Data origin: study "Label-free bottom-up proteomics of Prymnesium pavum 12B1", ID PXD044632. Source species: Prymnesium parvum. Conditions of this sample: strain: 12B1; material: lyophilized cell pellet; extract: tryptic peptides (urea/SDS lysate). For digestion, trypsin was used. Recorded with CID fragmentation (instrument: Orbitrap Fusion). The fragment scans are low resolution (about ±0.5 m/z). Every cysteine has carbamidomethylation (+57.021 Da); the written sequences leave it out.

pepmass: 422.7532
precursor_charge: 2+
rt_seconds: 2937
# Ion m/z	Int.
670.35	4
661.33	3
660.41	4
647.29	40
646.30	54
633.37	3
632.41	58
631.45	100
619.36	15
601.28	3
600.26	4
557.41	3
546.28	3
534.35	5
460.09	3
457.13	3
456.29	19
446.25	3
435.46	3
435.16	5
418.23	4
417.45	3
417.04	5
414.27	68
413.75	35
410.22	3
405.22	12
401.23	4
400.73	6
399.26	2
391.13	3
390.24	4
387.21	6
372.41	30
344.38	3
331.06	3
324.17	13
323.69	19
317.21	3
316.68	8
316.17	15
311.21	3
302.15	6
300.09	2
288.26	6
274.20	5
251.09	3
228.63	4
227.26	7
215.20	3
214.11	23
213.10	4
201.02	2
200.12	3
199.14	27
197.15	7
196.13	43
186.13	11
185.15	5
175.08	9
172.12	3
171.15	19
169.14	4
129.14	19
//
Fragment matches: y1 at 175.08; a2 at 186.13; b2-H2O at 196.13; b2 at 214.11; y2 at 288.26; b3 at 311.21; y5++ at 316.17; b4 at 410.22; p-H2O++ at 413.75; y3 at 435.16; y4 at 534.35; b5 at 557.41; y5 at 631.45; b6 at 670.35
First choice: (fo)-GKPVFIR [moderate]